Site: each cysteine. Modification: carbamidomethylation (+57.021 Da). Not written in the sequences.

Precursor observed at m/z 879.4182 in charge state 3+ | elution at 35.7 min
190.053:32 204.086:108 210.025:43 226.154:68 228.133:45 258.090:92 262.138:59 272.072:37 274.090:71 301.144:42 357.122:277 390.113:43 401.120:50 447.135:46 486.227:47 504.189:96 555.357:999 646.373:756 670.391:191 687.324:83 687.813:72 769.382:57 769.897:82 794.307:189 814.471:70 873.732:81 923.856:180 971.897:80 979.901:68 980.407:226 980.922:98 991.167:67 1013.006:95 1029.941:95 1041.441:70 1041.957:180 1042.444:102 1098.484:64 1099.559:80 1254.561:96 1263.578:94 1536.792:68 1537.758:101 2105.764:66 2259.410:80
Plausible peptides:
1. KPSQLSSFSWDNCDEGKDPAVIR (prob. 90%)
Chemical formula: C113H174N32O39S; Calculated monoisotopic mass: 2635.2337 Da; Precursor mass error: -0.3 ppm; Share of listed intensity explained: 36%; Taxon: Homo sapiens; Precursor neutral mass: 2635.233 Da
Peak annotations: 226.15 -> b2 | 555.36 -> y5 | 670.39 -> y6 | 687.32 -> y12(2+) | 873.73 -> precursor-NH3(3+) | 1041.44 -> b18(2+) | 1041.96 -> y18(2+) | 1098.48 -> y19(2+) | 1099.56 -> y10 | 1254.56 -> y22(2+) | 1263.58 -> b11

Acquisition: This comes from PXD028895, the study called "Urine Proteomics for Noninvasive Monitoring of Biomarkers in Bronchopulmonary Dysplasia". organism=Homo sapiens. Sample details: material: urine; time: within 72 hours of birth; extract: MStern Blotting tryptic digest. The proteins were cleaved with trypsin. The mass spectrometer used was Q Exactive, with HCD as the fragmentation method.